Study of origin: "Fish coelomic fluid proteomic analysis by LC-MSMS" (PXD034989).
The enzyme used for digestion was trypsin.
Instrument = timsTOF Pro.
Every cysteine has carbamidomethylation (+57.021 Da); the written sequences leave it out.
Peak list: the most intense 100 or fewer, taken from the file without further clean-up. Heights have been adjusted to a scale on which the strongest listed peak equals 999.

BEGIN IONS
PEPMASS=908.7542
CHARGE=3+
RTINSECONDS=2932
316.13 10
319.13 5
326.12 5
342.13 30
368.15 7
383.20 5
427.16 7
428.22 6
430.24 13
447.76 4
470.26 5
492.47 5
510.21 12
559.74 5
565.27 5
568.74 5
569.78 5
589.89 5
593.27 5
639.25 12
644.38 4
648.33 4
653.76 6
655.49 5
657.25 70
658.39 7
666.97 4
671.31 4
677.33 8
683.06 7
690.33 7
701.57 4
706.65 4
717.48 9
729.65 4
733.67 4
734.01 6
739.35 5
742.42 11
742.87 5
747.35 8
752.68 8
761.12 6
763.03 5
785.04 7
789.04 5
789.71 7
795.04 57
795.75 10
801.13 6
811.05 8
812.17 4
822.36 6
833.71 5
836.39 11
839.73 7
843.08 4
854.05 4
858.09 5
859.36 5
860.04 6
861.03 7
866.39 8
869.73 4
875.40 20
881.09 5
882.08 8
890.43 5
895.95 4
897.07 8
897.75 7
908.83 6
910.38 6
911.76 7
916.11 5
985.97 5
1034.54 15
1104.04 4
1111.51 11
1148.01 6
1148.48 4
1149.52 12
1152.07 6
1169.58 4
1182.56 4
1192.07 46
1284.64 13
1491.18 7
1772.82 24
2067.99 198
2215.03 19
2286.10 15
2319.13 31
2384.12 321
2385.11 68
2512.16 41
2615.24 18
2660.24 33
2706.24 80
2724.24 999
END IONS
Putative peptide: DPEPAM(+15.99)PPTTTAESPFHCPSKPWK 90%
Theoretical neutral mass: 2723.2360 Da
Precursor mass error: +1.8 ppm
Share of listed intensity explained: 61%
Bonds covered: 9 of 23
What each peak is: internal-PAM(+15.99) = 316.13, b3 = 342.13, y3 = 430.24, b5 = 510.21, b6-H2O = 639.25, b6 = 657.25, y6 = 742.42, y21+++ = 795.04, y14++ = 836.39, y17++ = 985.97, b21++ = 1148.01, y21++ = 1192.07, y15 = 1772.82, y18 = 2067.99, y19 = 2215.03, y21-CH4SO = 2319.13, y22 = 2512.16, precursor = 2724.24